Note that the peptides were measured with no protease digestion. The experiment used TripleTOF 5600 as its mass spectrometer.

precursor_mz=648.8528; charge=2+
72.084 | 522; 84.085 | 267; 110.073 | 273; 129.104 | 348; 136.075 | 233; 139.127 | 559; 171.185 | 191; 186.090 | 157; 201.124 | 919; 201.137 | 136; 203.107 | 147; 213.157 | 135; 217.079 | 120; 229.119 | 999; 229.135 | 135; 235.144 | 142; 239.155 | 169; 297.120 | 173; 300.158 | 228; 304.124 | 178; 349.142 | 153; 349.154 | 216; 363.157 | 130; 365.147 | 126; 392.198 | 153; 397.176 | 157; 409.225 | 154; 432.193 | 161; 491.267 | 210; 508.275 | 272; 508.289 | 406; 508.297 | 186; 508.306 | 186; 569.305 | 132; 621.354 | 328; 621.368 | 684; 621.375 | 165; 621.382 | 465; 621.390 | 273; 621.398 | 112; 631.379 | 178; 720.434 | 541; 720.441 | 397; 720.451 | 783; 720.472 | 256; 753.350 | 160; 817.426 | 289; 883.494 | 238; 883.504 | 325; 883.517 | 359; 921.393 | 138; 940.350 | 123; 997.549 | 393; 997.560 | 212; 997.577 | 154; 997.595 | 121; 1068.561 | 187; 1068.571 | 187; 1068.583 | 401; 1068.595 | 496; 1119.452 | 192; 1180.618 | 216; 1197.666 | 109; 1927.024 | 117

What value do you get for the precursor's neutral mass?
M = (m/z − 1.00728) × 2 = 1295.691 Da.

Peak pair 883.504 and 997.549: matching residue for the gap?
The residue mass of asparagine (N) is 114.043, which matches the gap of 114.045.

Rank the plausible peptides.
VEANYVIVRAY
Est. probability: 99%

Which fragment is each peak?
409.225 y3, 508.289 y4, 621.375 y5, 720.441 y6, 883.504 y7, 997.549 y8, 1068.583 y9, 229.119 b2, 300.158 b3, 392.198 y3-NH3, 491.267 y4-NH3, 1180.618 y10-NH3, 397.176 b4-NH3, 201.124 a2, 349.154 internal ANY, 136.075 imm. Y

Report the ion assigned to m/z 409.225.
That's y3 at m/z 409.225, in other words the last 3 residues (RAY), charge 1+.